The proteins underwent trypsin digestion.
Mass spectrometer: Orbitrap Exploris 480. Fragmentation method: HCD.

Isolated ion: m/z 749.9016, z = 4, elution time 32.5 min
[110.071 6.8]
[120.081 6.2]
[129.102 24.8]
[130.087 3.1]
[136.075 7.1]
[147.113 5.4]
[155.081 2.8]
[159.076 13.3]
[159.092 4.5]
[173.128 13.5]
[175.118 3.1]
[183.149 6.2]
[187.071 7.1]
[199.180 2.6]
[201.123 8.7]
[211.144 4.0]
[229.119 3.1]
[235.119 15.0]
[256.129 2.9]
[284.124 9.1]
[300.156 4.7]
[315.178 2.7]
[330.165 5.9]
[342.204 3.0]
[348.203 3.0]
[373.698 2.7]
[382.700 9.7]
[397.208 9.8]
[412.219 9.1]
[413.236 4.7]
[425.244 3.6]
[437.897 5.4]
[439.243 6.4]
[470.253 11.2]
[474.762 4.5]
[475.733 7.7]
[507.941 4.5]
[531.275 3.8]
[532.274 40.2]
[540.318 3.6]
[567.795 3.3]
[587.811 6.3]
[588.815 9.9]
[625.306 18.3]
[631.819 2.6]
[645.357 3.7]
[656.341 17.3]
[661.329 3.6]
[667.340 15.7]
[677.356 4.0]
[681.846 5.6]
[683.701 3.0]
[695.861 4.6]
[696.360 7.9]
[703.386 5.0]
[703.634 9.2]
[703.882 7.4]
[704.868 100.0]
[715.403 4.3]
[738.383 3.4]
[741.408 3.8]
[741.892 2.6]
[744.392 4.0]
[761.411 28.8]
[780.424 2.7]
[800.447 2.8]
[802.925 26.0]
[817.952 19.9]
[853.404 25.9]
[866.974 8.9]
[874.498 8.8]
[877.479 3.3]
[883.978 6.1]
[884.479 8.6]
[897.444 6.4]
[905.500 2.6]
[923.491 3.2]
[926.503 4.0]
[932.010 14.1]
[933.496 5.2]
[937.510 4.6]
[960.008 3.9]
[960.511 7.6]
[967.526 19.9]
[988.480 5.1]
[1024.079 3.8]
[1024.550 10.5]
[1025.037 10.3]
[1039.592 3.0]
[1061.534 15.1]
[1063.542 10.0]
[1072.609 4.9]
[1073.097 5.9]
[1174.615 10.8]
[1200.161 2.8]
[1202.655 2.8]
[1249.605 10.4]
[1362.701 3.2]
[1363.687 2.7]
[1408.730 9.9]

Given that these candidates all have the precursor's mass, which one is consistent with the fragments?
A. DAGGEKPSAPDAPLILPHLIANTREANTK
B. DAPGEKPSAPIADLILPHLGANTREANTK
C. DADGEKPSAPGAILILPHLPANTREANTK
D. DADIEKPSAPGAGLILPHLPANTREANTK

DAPGEKPSAPIADLILPHLGANTREANTK (B).

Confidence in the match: near certain
Marked peaks:
imm(H): 110.071
y1-H2O: 129.102
y1-NH3: 130.087
y1: 147.113
PG internal: 155.081
a2: 159.076
PI-CO internal: 183.149
b2: 187.071
DL-CO internal: 201.123
PI internal: 211.144
DL internal: 229.119
PH internal: 235.119
a3: 256.129
b3: 284.124
IAD internal: 300.156
DLI internal: 342.204
LPH internal: 348.203
PIAD internal: 397.208
PGEK internal: 412.219
y12^3: 437.897
y13^3: 470.253
b10^2: 475.733
y14^3: 507.941
y10^2: 531.275
b11^2: 532.274
b12^2: 567.795
y11^2: 587.811
b13^2: 625.306
y18^3: 645.357
y12^2: 656.341
b14^2: 681.846
y13-H2O^2: 695.861
y13-NH3^2: 696.360
y27^4: 703.386
y27^4 iso1: 703.634
y27^4 iso2: 703.882
y13^2: 704.868
y20^3: 715.403
b15^2: 738.383
y14^2: 761.411
y23^3: 800.447
y15^2: 817.952
b9: 853.404
y16^2: 874.498
y17-NH3^2: 923.491
y17^2: 932.010
y27^3: 937.510
b19-NH3^2: 960.008
b19-NH3^2 iso1: 960.511
y18^2: 967.526
y19^2: 1024.079
y10: 1061.534
b11: 1063.542
y11: 1174.615
y23^2: 1200.161
b13: 1249.605
b14: 1362.701
y13: 1408.730